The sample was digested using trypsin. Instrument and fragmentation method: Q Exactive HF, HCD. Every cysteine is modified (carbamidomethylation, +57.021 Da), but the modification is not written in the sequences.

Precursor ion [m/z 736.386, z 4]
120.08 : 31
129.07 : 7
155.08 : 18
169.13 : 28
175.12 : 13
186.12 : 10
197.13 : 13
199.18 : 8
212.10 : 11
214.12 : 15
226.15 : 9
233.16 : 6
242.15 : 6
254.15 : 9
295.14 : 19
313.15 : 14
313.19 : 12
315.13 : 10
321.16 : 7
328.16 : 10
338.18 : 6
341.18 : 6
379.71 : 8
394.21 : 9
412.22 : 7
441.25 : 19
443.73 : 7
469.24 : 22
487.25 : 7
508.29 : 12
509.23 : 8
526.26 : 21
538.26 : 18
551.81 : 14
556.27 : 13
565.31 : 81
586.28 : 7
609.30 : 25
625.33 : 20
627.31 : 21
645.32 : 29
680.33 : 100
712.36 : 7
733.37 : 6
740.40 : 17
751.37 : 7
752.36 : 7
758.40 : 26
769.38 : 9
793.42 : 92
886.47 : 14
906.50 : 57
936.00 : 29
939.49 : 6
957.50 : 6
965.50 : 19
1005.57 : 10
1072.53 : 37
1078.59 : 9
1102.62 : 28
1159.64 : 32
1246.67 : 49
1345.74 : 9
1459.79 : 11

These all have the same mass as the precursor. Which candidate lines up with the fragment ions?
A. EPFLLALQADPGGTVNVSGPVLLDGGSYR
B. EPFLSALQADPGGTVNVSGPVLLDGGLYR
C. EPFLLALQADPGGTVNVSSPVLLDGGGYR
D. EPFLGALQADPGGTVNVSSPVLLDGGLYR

B, i.e. EPFLSALQADPGGTVNVSGPVLLDGGLYR.

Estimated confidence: secure
Matched peaks: y6 (680.33), y7 (793.42), y5 (565.31), y8 (906.50), y12 (1246.67), b10 (1072.53), y11 (1159.64), imm. F (120.08), y19^2 (936.00), b6 (645.32), internal PV-CO (169.13), y10 (1102.62), b7 (758.40), b4-H2O (469.24), b6-H2O (627.31), internal PGGTVN (526.26), internal PG (155.08), b7-H2O (740.40), internal VN (214.12), y10^2 (551.81), internal PGGT (313.15), b8 (886.47), b5-H2O (556.27), y1 (175.12), internal PV (197.13), internal ALQ (313.19), y4 (508.29), y14 (1459.79), internal PGG (212.10), internal VN-CO (186.12), y9 (1005.57), internal QAD (315.13), internal GPV (254.15), y13 (1345.74), internal PGGTV (412.22), b4 (487.25), y2-NH3 (321.16), b9-H2O (939.49), b9 (957.50), internal LQ (242.15), y2 (338.18), internal VSGP (341.18)